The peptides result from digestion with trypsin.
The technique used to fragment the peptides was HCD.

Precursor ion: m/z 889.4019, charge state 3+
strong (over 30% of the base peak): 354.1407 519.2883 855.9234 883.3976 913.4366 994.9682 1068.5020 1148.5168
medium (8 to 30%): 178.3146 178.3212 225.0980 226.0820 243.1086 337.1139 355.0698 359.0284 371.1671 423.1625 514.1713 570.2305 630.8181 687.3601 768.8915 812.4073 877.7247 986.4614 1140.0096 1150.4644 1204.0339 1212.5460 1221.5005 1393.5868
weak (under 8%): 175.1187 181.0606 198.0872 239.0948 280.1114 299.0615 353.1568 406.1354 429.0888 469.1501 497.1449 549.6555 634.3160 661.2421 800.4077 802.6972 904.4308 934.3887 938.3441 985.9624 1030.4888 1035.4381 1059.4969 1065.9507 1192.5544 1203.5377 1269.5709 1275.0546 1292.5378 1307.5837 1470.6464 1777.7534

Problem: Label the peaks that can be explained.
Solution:
| m/z | ion |
|---|---|
| 175.1187 | y(1) |
| 519.2883 | y(5) |
| 634.3160 | y(6) |
| 630.8181 | y(11) 2+ |
| 687.3601 | y(12) 2+ |
| 768.8915 | y(13) 2+ |
| 812.4073 | y(14) 2+ |
| 855.9234 | y(15) 2+ |
| 913.4366 | y(16) 2+ |
| 994.9682 | y(17) 2+ |
| 1068.5020 | y(18) 2+ |
| 1148.5168 | y(19) 2+ |
| 1212.5460 | y(20) 2+ |
| 1269.5709 | y(21) 2+ |
| 243.1086 | b(2) |
| 371.1671 | b(3) |
| 1030.4888 | y(9)-NH3 |
| 904.4308 | y(16)-H2O 2+ |
| 985.9624 | y(17)-H2O 2+ |
| 986.4614 | y(17)-NH3 2+ |
| 1059.4969 | y(18)-H2O 2+ |
| 1140.0096 | y(19)-NH3 2+ |
| 1203.5377 | y(20)-H2O 2+ |
| 1204.0339 | y(20)-NH3 2+ |
| 225.0980 | b(2)-H2O |
| 226.0820 | b(2)-NH3 |
| 353.1568 | b(3)-H2O |
| 354.1407 | b(3)-NH3 |
| 514.1713 | b(4)-NH3 |
| 661.2421 | b(5)-NH3 |
| 938.3441 | b(7)-H2O |
| 1065.9507 | b(17)-NH3 2+ |
| 883.3976 | parent-H2O 3+ |

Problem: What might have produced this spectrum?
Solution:
1. QNQC(+57.02)FYN(+0.98)SSYLNVQREN(+0.98)GTVSR (98%)